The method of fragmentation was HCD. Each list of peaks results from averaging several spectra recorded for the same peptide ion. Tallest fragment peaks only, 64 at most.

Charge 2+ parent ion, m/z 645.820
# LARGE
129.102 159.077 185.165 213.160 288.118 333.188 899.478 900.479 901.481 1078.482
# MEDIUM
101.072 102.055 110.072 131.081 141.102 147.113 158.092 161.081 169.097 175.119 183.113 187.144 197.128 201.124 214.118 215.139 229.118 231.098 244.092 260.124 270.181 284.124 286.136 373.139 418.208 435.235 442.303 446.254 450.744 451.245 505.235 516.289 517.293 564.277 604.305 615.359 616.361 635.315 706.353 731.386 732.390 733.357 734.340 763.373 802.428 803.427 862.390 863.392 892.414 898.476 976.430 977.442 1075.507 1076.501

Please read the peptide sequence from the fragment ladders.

Neutral mass 1289.625 Da (precursor m/z 645.820, 2+).

From the C-terminus, the y series, with water plus one proton (19.018) as its origin:
y1 175.119: +156.101 = R
y3 435.235: +260.116 = a gap (could be L/I + M(+15.99), or P + Y, in either order)
y4 564.277: +129.042 = E
y5 635.315: +71.038 = A
y6 706.353: +71.038 = A
y7 763.373: +57.020 = G
y8 892.414: +129.041 = E
y(n) 1078.482: +186.068 = a gap (could be W, or A + D, or E + G, in either order)
Between the last y ion and the whole peptide (MH+): 212.15 = a gap (could be L/I + V, in either order)

b-ion ladder, read starting at the N-terminus, from a single proton (1.007):
b2 213.160: +212.153 = a gap (could be L/I + V, in either order)
b3 270.181: +57.021 = G

b 270.181 plus y 892.414 differs from the neutral mass plus two protons by 129.05 = E

Partial sequence: {212.153}GEEGAAE{260.116}R.

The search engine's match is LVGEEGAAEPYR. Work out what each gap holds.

Gap 212.153 -> LV (212.152)
Gap 260.116 -> PY (260.116)
Peptide mass: 1289.625 Da (calculated).

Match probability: 99%
Ion assignments: 102.055 = imm. E, 158.092 = y1-NH3, 175.119 = y1, 185.165 = a2, 213.160 = b2, 270.181 = b3, 286.136 = int(VGE), 373.139 = int(GEEG), 418.208 = y3-NH3, 435.235 = y3, 564.277 = y4, 635.315 = y5, 706.353 = y6, 763.373 = y7, 892.414 = y8, 1078.482 = y10